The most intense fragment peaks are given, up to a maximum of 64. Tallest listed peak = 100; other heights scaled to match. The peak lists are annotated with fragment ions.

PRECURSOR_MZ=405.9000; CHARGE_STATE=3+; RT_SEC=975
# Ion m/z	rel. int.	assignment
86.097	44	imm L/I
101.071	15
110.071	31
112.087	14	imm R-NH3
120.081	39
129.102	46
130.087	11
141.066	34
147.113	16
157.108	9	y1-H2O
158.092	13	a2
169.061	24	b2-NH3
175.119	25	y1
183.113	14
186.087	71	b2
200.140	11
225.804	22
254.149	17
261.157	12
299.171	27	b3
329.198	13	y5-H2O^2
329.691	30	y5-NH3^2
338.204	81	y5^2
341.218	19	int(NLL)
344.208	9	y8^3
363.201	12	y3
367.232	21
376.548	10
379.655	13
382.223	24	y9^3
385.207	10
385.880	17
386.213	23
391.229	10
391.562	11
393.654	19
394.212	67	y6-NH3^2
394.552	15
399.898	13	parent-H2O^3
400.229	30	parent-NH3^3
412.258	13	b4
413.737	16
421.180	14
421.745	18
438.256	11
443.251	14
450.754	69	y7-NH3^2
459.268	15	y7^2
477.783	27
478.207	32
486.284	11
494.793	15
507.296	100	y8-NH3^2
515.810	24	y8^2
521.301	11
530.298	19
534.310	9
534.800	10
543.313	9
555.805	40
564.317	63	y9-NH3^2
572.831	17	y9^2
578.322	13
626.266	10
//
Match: ANLLERRSTR [probable]
Chemical formula: C49H90N20O16 | Precursor error: -5.1 ppm | Backbone bonds with an ion: 7 of 9 | From protein: Remodeling and spacing factor 1 (RSF1, Q96T23) | Organism: Homo sapiens | Order taken from the database: S8-T9

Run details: Sample source (organism): Homo sapiens. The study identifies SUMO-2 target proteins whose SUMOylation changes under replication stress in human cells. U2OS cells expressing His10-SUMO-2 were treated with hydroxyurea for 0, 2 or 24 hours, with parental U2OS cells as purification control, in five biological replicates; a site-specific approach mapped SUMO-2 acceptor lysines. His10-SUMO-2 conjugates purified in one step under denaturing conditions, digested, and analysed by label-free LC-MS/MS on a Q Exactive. Conditions of this sample: strain: U2OS; treatment: untreated; time: 0 h; extract: His10-SUMO-2 conjugate purification (denaturing). Proteolytic enzyme: trypsin. Fragmentation: HCD.